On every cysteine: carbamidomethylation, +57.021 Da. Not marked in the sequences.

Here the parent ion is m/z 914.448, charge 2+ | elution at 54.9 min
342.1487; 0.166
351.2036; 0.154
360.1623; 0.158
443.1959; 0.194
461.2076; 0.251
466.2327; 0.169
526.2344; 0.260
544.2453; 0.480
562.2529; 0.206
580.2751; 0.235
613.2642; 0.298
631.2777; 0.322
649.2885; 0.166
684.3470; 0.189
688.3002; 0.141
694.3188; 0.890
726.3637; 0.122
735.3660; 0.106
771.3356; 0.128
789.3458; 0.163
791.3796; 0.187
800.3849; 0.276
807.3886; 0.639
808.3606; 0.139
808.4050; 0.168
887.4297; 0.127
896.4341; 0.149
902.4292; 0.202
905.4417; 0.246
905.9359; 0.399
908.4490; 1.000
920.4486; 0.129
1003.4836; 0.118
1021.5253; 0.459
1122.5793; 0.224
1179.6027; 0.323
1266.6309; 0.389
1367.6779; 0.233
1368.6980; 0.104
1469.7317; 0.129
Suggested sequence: EVMTTSGTLTINNDGFK, 99%
Molecular formula: C77H126N20O29S
Theoretical neutral mass: 1826.8720 Da
Share of listed intensity explained: 85%
Cleavages seen: 13 of 16
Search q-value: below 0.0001
Precursor neutral mass: 1826.881 Da
Order not fixed by the main ion series: E1-V2, G15-K17
Matched peaks: y8+ 908.45, y6+ 694.32, y7+ 807.39, b5-H2O+ 544.25, y9+ 1021.53, prec-NH3++ 905.94, y12+ 1266.63, y11+ 1179.60, b6-H2O+ 631.28, y15++ 800.38, b4+ 461.21, prec-H2O++ 905.44, y5+ 580.28, y13+ 1367.68, y10+ 1122.58, b5+ 562.25, b9-H2O+ 902.43, b4-H2O+ 443.20, y13++ 684.35, y15-H2O++ 791.38, y4+ 466.23, b3-H2O+ 342.15, b6+ 649.29, b8-H2O+ 789.35, b3+ 360.16, y3+ 351.20, b7-H2O+ 688.30, b9+ 920.45, y14-NH3++ 726.36, b10-H2O+ 1003.48

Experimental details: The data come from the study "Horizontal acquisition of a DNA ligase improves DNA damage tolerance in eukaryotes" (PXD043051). Derived from Adineta vaga. Conditions of this sample: material: whole animal soluble protein extract. The digest was prepared with trypsin. The mass spectrometer was timsTOF Pro.